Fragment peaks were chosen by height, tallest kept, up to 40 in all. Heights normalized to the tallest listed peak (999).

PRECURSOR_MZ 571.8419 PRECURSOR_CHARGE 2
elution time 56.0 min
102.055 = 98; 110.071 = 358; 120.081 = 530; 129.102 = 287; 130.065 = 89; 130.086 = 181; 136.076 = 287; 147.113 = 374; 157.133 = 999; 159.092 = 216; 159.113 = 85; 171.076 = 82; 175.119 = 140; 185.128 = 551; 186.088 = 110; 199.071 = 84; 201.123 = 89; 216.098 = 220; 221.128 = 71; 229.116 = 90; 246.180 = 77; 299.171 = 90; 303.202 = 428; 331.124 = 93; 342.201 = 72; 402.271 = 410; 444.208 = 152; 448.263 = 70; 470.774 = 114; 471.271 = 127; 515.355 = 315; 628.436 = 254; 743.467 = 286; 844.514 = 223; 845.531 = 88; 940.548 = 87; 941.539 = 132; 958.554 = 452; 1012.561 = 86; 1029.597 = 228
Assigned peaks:
147.113 → y1
246.180 → y2
303.202 → y3
402.271 → y4
515.355 → y5
628.436 → y6
743.467 → y7
844.514 → y8
958.554 → y9
1029.597 → y10
185.128 → b2
299.171 → b3
129.102 → y1-H2O
130.086 → y1-NH3
940.548 → y9-H2O
941.539 → y9-NH3
470.774 → y9-H2O++
471.271 → y9-NH3++
1012.561 → y10-NH3
157.133 → a2
186.088 → internal-AN
201.123 → internal-DI-CO
216.098 → internal-NT
229.116 → internal-DI
331.124 → internal-NTD
342.201 → internal-DIL
444.208 → internal-NTDI
Shortlist:
* LANTDILVGVK - confident
Calculated monoisotopic mass: 1141.6707 Da | Precursor mass error: -1.2 ppm | Cleavages seen: 10 of 10 | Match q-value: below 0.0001 | Taxon: Drosophila melanogaster | Observed mass: 1141.669 Da

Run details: Biological source: Drosophila melanogaster. The protease used was trypsin. Spectra were acquired by HCD fragmentation; the instrument was Q Exactive.